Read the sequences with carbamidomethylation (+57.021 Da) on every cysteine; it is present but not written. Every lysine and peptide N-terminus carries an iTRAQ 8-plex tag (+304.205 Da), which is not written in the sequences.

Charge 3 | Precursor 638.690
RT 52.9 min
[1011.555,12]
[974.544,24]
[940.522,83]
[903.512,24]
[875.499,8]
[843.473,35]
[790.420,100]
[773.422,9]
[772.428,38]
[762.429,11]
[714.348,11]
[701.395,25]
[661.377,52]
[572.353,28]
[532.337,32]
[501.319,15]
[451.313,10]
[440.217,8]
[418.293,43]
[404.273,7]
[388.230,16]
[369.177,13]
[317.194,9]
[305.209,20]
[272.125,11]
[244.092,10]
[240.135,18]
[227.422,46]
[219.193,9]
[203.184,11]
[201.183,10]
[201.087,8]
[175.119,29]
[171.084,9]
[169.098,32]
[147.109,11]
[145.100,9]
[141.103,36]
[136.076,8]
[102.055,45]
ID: LNEELAPAAEALAAAR
Conf.: 99%
Runners-up: none found
Formula: C76[13C]7H140N23[15N]O27
Calculated monoisotopic mass: 1913.0525 Da
Intensity explained: 81%
Backbone bonds with an ion: 14 of 15
Neutral mass: 1913.048 Da
Order not fixed by the main ion series: none
What each peak is:
imm E 102.06
internal AP-CO 141.10
internal AP 169.10
y(1) 175.12
internal AE 201.09
internal APA 240.14
internal NE 244.09
internal AAE 272.13
y(3) 317.19
internal PAAE 369.18
y(4) 388.23
b(1) 418.29
internal PAAEA 440.22
y(5) 501.32
b(2) 532.34
y(6) 572.35
b(3) 661.38
y(7) 701.40
a(4) 762.43
y(8) 772.43
b(4) 790.42
y(9) 843.47
b(5) 903.51
y(10) 940.52
b(6) 974.54
y(11) 1011.56

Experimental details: organism=Capra hircus. Digestion enzyme: trypsin. MS used: Q Exactive HF.